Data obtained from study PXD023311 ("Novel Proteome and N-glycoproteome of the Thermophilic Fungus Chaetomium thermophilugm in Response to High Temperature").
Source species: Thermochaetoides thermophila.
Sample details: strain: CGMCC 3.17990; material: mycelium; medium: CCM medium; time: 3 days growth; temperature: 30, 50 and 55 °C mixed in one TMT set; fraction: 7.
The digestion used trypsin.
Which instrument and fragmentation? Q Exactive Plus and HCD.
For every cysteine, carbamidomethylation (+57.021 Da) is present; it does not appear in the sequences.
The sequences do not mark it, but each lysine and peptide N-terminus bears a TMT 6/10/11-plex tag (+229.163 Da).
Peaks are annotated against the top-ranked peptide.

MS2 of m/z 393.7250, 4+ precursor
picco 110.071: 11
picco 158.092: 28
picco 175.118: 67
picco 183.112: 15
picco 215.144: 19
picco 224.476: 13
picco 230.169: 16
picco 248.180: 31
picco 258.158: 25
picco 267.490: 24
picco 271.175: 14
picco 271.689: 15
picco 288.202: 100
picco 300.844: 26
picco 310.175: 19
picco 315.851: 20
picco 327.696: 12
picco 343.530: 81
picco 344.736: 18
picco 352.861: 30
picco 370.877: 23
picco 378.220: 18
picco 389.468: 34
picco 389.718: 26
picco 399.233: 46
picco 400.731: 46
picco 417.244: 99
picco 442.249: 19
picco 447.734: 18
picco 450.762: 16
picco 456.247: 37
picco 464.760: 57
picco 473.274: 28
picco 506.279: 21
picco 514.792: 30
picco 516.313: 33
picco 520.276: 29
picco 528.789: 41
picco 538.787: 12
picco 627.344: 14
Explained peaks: y1-NH3 158.092, y1 175.118, b3 3+ 224.476, whole tag 230.169, b4 3+ 267.490, y2-NH3 271.175, b2 2+ 271.689, y2 288.202, b5 3+ 310.175, b3-NH3 2+ 327.696, b6 3+ 352.861, parent-NH3 4+ 389.468, parent-NH3 4+ iso1 389.718, y3-H2O 399.233, b4 2+ 400.731, y3 417.244, b5-NH3 2+ 456.247, b5 2+ 464.760, y4 516.313, b6-NH3 2+ 520.276, b6 2+ 528.789, y5-NH3 627.344
Peptide matches:
1. RREEQQVEIR, 99%
Modifications: only the fixed ones
Chemical formula: C62[13C]4H115N22[15N]O21
Monoisotopic mass: 1570.8742 Da
Error: -2.1 ppm
Intensity explained: 65%
Cleavages seen: 8 of 9
Protein's organism: Chaetomium thermophilum
Measured neutral mass: 1570.871 Da